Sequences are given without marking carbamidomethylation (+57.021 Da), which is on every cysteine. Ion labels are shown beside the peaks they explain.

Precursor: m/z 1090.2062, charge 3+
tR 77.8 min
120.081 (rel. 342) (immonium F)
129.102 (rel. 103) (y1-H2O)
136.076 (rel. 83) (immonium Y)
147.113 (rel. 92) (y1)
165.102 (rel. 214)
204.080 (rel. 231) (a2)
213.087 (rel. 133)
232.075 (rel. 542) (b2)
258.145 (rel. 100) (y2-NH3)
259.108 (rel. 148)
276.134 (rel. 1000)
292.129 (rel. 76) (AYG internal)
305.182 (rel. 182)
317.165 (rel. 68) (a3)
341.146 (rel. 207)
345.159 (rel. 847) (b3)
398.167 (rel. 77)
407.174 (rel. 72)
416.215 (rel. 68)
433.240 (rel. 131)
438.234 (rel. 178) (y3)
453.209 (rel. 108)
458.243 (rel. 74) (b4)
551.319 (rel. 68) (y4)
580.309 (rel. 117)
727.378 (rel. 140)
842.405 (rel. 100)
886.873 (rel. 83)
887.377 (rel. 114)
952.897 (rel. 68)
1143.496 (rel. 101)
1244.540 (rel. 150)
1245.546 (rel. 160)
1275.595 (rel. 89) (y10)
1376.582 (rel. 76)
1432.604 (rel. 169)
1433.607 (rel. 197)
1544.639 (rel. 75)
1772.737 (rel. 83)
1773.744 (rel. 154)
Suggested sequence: CALIEEAYGLDKIEFLQSHENQEIYQK
Assignment confidence: probable
Modified residues: only the fixed ones
Calculated monoisotopic mass: 3267.5758 Da
Precursor error: +6.4 ppm
Explained intensity: 41%
Measured neutral mass: 3267.597 Da
Order taken from the database: C1-A2, E5-Q17, S18-E23, Y25-Q26

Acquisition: The sample comes from Homo sapiens. Conditions of this sample: clinical group: histologically normal; time: adult; material: frontal cortex; extract: basic reversed-phase peptide fractionation; method: basic reversed-phase fractionation, LTQ Orbitrap Elite; fraction: 14. These are HCD spectra.